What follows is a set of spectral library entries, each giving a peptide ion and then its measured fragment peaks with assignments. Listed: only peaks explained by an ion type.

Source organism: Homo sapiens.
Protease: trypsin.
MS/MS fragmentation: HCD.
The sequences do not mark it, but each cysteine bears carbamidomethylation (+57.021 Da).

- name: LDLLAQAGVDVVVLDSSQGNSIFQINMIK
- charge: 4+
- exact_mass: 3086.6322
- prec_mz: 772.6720
mz  RA  label
120.082  420  imm. F
129.104  115  y1-H2O
130.088  97  y1-NH3
147.114  303  y1
175.074  46  int(SS)
185.166  72  int(VL-CO)
201.126  84  a2
203.069  52  int(DS)
213.163  60  int(VL)
216.100  59  int(SQ)
229.120  262  b2
260.199  70  y2
272.125  55  int(GVD)
276.138  117  int(FQ)
342.204  443  b3
343.164  60  int(AGVD)
359.178  258  int(INM)
391.242  66  y3
413.244  127  int(DLLA)
455.291  83  b4
505.285  324  y4
526.325  125  b5
618.368  408  y5
654.391  283  b6
725.427  67  b7
729.402  115  y6-NH3
746.432  351  y6
893.497  999  y7
996.538  290  b10
1093.614  124  y9
1095.609  267  b11
1264.664  115  y11
$$$$
Certainty: very high

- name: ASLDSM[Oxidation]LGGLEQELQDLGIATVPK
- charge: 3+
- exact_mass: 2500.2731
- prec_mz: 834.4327
mz  RA  label
101.072  113  imm. Q
102.056  118  imm. E
129.103  230  y1-H2O
130.087  75  y1-NH3
143.118  107  int(LG-CO)
147.113  176  y1
159.077  61  b2
171.113  86  int(LG)
197.129  89  int(VP)
201.123  109  int(SL)
225.124  57  int(LE-H2O)
226.155  163  y2-H2O
228.134  68  int(LGG)
229.118  71  int(LD)
240.098  200  int(EQ-H2O)
242.150  129  int(LQ)
243.133  59  int(LE)
244.094  129  int(QD)
244.166  999  y2
254.150  119  b3-H2O
258.108  182  int(EQ)
286.140  63  int(DLG)
316.150  59  int(SLD)
343.235  121  y3
350.101  62  int(DSM[Oxidation])
357.177  169  int(LQD)
371.192  54  int(LEQ)
387.191  59  b4
444.280  106  y4
470.260  62  int(LQDL)
515.319  186  y5
603.241  73  b6-H2O
621.253  54  b6
628.407  53  y6
670.337  60  b7-CH4SO
685.425  286  y7
727.362  69  b8-CH4SO
734.335  58  b7
798.518  94  y8
848.377  59  b9
913.540  163  y9
943.461  58  b10-H2O
961.459  64  b10
1024.567  58  y10-NH3
1041.599  108  y10
$$$$
Certainty: very high

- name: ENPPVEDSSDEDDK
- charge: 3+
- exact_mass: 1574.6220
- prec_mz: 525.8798
mz  RA  label
102.055  962  a1
129.102  333  y1-H2O
130.086  338  y1-NH3
147.112  554  y1
157.060  103  int(SS-H2O)
169.133  157  int(PV-CO)
175.071  173  int(SS)
197.128  283  int(PV)
203.065  127  int(DS)
226.082  625  b2-H2O
227.065  297  b2-NH3
244.092  451  b2
245.076  312  int(ED)
262.139  757  y2
294.180  590  int(PPV)
377.163  398  y3
421.170  170  b4-NH3
423.221  467  int(PPVE)
438.193  497  b4
488.195  292  y4-H2O
506.206  520  y4
519.250  114  b5-H2O
520.238  332  b5-NH3
537.266  149  b5
538.250  677  int(PPVED)
621.236  999  y5
657.766  138  y12-H2O^2+
666.303  107  b6
666.777  163  y12^2+
708.268  994  y6
795.296  441  y7
910.336  505  y8
1021.352  106  y9-H2O
$$$$
Certainty: very high

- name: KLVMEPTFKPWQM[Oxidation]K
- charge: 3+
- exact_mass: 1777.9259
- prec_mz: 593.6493
mz  RA  label
120.081  150  imm. F
129.102  999  y1-H2O
147.113  60  y1
225.159  33  b2-NH3
242.186  93  b2
294.148  87  y2
323.243  53  b3-H2O
341.183  35  b6-NH3^2+
353.173  59  y5^2+
360.157  33  int(VME)
412.199  58  int(PWQ)
557.805  193  y9-CH4SO^2+
572.314  89  parent-CH4SO^3+
584.316  72  b5-NH3
587.973  99  parent-NH3^3+
589.804  312  y9^2+
601.335  115  b5
641.339  359  y5-CH4SO
645.324  32  y10-H2O^2+
645.823  35  y10-H2O^2+ isotope
687.844  73  y11-CH4SO^2+
705.338  490  y5
719.845  32  y11^2+
793.920  87  y13-CH4SO^2+
799.435  58  b7
825.915  70  y13^2+
833.431  58  y6
946.511  111  b8
1114.602  110  y9-CH4SO
1178.593  102  y9
$$$$
Certainty: very high

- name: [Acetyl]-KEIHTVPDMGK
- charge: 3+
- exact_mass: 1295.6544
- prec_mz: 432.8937
mz  RA  label
110.072  279  imm. H
129.103  999  y1-H2O
130.087  122  y1-NH3
147.114  144  y1
171.114  142  b1
186.125  94  y2-H2O
204.135  263  y2
213.088  320  int(PD)
239.115  48  int(HT)
251.151  61  int(IH)
274.131  166  y5^2+
275.654  219  b4^2+
282.145  61  b2-H2O
300.156  90  b2
317.173  211  b5-H2O^2+
326.178  164  b5^2+
335.176  558  y3
344.129  94  int(PDM)
366.707  44  b6-H2O^2+
380.193  113  int(EIH)
401.150  66  int(PDMG)
413.239  71  b3
426.892  59  parent-H2O^3+
442.719  125  y8^2+
450.203  123  y4
472.745  47  b8-H2O^2+
481.243  68  int(EIHT)
522.305  55  a4
529.245  77  y5-H2O
547.257  929  y5
550.304  183  b4
554.782  99  y10-H2O^2+
633.338  131  b5-H2O
646.326  132  y6
651.352  92  b5
732.411  75  b6-H2O
747.372  119  y7
750.417  71  b6
$$$$
Certainty: very high